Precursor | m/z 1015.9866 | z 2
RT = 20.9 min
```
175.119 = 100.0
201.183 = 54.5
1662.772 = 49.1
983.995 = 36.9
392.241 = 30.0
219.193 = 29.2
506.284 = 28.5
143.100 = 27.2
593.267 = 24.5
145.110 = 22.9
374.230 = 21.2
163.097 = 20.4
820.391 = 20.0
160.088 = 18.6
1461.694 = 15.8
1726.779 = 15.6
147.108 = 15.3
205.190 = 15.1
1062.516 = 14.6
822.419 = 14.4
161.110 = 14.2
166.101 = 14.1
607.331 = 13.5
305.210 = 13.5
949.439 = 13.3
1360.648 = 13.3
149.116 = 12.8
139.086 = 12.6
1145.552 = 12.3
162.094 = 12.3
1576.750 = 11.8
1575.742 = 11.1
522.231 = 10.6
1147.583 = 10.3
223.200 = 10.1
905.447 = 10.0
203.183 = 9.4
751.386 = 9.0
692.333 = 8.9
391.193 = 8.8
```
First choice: (itraq8)-SNTGSAM(ox)LEQVAMTDR, 99%
Modified residues: an iTRAQ 8-plex tag on the N-terminus and oxidation on M7
Monoisotopic mass: 2029.9715 Da
Precursor mass error: -6.3 ppm
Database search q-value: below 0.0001
Taxon: Acanthochromis polyacanthus
Assignments:
175.119 y1
305.210 intact tag
391.193 y3
392.241 b1
506.284 b2
522.231 y4
593.267 y5
607.331 b3
692.333 y6
751.386 b5
820.391 y7
822.419 b6
949.439 y8
1062.516 y9
1145.552 y10-64
1147.583 b9-64
1360.648 y13-64
1461.694 y14-64
1575.742 y15-64
1576.750 y15-64 13C

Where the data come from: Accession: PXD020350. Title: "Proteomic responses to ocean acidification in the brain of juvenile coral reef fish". Organism of origin: Acanthochromis polyacanthus. Experimental condition: material: whole brain; time: juvenile, 5 weeks old; extract: protein, tryptic peptides, SCX fractionated; mixed channels: control and elevated CO2 (short-term, long-term, inter-generational) for sensitive and tolerant parental phenotypes. The enzyme used for digestion was trypsin. MS/MS acquired on Q Exactive HF.